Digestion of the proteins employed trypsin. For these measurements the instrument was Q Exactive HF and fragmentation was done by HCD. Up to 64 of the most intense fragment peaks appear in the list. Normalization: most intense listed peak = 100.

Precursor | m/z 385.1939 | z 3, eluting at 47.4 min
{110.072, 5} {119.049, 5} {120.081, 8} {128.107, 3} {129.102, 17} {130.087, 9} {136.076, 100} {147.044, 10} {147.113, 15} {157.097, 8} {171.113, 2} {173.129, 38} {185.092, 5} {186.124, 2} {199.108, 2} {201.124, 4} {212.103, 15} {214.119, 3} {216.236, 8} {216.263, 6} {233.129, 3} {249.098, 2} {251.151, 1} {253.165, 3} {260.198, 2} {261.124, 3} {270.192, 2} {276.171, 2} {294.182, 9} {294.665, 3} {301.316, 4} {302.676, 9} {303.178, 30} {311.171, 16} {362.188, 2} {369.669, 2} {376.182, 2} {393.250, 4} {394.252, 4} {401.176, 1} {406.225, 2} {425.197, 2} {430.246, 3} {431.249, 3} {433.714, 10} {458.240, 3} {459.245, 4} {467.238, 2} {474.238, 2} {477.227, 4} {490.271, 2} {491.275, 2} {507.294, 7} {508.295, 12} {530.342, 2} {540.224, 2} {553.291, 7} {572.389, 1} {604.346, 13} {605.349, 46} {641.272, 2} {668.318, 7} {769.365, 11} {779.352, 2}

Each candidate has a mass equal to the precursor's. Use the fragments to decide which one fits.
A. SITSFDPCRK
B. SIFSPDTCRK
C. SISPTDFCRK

The answer is C. Totals of matched b and y ions: 4 for A, 4 for B and 8 for C.

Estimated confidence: 99%
Identified fragments:
imm(F): 120.081
y1-18: 129.102
y1-17: 130.087
y1: 147.113
a2: 173.129
b2: 201.124
y6-18(2+): 376.182
y3: 406.225
y7-17(2+): 425.197
y7(2+): 433.714
y8(2+): 477.227
y4: 553.291
y5: 668.318
y6: 769.365